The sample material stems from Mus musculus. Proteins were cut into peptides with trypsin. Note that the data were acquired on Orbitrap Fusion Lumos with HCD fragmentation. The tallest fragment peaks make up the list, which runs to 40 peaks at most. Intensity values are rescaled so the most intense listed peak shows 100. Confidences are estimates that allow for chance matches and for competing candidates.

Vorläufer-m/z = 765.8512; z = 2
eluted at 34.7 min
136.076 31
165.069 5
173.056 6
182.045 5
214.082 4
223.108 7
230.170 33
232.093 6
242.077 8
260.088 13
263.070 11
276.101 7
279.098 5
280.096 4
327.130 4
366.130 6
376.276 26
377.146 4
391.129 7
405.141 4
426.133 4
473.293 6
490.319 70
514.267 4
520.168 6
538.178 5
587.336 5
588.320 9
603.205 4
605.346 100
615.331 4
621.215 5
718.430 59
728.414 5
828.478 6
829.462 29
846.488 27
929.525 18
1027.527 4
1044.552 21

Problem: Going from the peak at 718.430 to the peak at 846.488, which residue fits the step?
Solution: The residue mass of glutamine (Q) is 128.059, which matches the gap of 128.058.

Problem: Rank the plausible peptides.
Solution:
  DGSYDM[+15.9949]QIDNK[+229.1629] [very strong, 99%]

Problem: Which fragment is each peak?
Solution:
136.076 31 imm(Y)
165.069 5 unassigned
173.056 6 b2
182.045 5 unassigned
214.082 4 unassigned
223.108 7 unassigned
230.170 33 tag ion
232.093 6 a3
242.077 8 b3-H2O
260.088 13 b3
263.070 11 DM[+15.9949] internal
276.101 7 M[+15.9949]Q internal
279.098 5 YD internal
280.096 4 unassigned
327.130 4 unassigned
366.130 6 SYD internal
376.276 26 y1
377.146 4 unassigned
391.129 7 DM[+15.9949]Q internal
405.141 4 b4-H2O
426.133 4 YDM[+15.9949] internal
473.293 6 y2-NH3
490.319 70 y2
514.267 4 unassigned
520.168 6 b5-H2O
538.178 5 b5
587.336 5 y3-H2O
588.320 9 y3-NH3
603.205 4 unassigned
605.346 100 y3
615.331 4 unassigned
621.215 5 b6-CH4SO
718.430 59 y4
728.414 5 unassigned
828.478 6 y5-H2O
829.462 29 y5-NH3
846.488 27 y5
929.525 18 y6-CH4SO
1027.527 4 unassigned
1044.552 21 y7-CH4SO

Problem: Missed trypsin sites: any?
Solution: None were missed.